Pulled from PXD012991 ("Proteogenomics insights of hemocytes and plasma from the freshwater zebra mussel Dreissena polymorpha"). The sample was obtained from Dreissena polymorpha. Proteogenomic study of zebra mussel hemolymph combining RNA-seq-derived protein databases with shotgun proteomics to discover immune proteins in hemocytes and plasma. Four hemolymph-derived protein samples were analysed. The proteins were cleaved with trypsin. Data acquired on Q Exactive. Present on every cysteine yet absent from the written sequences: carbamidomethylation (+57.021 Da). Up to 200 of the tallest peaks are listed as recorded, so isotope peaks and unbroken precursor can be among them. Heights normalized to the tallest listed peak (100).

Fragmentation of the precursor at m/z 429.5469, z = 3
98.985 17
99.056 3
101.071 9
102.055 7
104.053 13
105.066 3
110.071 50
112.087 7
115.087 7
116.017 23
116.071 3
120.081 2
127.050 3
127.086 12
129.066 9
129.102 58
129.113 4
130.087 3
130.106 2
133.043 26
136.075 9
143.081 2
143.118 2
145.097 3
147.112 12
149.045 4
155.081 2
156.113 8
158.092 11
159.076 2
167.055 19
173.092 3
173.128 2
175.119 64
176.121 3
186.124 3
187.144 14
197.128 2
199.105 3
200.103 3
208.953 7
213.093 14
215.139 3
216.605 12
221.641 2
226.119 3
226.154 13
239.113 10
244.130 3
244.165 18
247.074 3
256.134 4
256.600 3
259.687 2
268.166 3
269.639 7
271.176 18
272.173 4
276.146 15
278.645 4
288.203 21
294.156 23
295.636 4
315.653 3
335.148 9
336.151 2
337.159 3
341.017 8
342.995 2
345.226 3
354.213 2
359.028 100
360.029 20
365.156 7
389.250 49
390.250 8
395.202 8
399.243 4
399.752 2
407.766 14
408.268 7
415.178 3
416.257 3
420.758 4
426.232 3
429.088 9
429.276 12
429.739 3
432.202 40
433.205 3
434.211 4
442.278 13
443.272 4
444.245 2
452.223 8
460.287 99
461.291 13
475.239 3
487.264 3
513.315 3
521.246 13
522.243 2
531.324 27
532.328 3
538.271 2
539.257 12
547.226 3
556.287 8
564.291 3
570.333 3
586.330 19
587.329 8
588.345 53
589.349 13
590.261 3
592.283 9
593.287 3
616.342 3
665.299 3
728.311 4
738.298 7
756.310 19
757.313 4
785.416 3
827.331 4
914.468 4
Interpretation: GVHTGSCGAATLR
P(correct): 99%
Mods: only the fixed ones
Theoretical neutral mass: 1285.6197 Da
Precursor mass error: -0.7 ppm
Matched intensity: 55%
Bond coverage: 10 of 12
Protein: (S)-3-amino-2-methylpropionate transaminase (DPMN_032975, A0A9D4RIS5)
Species: Dreissena polymorpha
Observed mass: 1285.619 Da
Order taken from the database: G1-H3
Peak annotations: 175.12 [y1], 288.20 [y2], 389.25 [y3], 460.29 [y4], 531.32 [y5], 588.35 [y6], 294.16 [b3], 395.20 [b4], 452.22 [b5], 539.26 [b6], 756.31 [b8], 158.09 [y1-NH3], 271.18 [y2-NH3], 186.12 [y3-H2O(2+)], 442.28 [y4-H2O], 221.64 [y4-H2O(2+)], 513.32 [y5-H2O], 570.33 [y6-H2O], 276.15 [b3-H2O], 434.21 [b5-H2O], 521.25 [b6-H2O], 738.30 [b8-H2O], 129.10 [a2], 728.31 [a8], 101.07 [internal-GA-CO], 115.09 [internal-AA-CO], 129.07 [internal-GA], 143.08 [internal-AA], 145.10 [internal-AT-CO], 155.08 [internal-AT-H2O], 159.08 [internal-TG], 173.09 [internal-AT], 187.14 [internal-TL-CO], 197.13 [internal-TL-H2O], 200.10 [internal-GAA], 215.14 [internal-TL], 226.12 [internal-AAT-H2O], 239.11 [internal-HT], 244.13 [internal-AAT], 110.07 [imm. H], 112.09 [imm. R-NH3], 129.11 [imm. R], 133.04 [imm. C(cam)], 130.11 [a2 iso1], 176.12 [y1 iso1], 390.25 [y3 iso1], 461.29 [y4 iso1], 532.33 [y5 iso1], 589.35 [y6 iso1], 757.31 [b8 iso1]